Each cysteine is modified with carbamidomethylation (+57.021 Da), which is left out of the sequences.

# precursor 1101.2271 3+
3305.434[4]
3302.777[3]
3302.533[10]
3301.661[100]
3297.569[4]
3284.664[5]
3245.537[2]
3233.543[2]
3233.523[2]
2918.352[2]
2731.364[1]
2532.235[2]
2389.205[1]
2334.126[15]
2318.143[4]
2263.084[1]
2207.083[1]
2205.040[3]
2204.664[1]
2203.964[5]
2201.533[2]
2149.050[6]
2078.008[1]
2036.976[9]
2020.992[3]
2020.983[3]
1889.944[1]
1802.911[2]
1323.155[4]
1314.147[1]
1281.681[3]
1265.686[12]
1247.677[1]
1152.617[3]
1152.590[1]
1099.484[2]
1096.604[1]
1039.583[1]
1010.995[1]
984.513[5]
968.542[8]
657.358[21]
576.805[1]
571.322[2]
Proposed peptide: VRDISPGSTAPAIPYNYSMGAGGAPTIPLQDGK
How sure: 90%
Mods: none
Chemical formula: C145H229N39O47S
Error: +4.4 ppm
Bonds covered: 15 of 32
Protein match: Uncharacterized protein (D1632_06175, A0A3M7LB10)
Location: 48-80
Precursor neutral mass: 3300.659 Da
Peak labels: b(5) (571.322), b(12)^2 (576.805), y(6) (657.358), y(9) (968.542), b(10) (984.513), b(19)^2 (1010.995), y(10) (1039.583), y(11) (1096.604), b(13)-18 (1247.677), b(13) (1265.686), y(14) (1281.681), b(27)-18^2 (1314.147), b(27)^2 (1323.155), b(17) (1802.911), b(18) (1889.944), b(19) (2020.983), y(20) (2036.976), b(20) (2078.008), b(21) (2149.050), b(23) (2263.084), y(23) (2318.143), b(24) (2334.126), y(24) (2389.205), b(26) (2532.235), y(28) (2731.364), prec (3301.661)

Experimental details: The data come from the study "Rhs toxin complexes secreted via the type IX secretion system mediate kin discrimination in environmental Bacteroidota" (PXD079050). Organism(s): Chryseobacterium nematophagum. Experimental condition: material: culture supernatant (secreted proteins); time: overnight culture; extract: TCA precipitation. Digest: trypsin. Data were collected on timsTOF HT.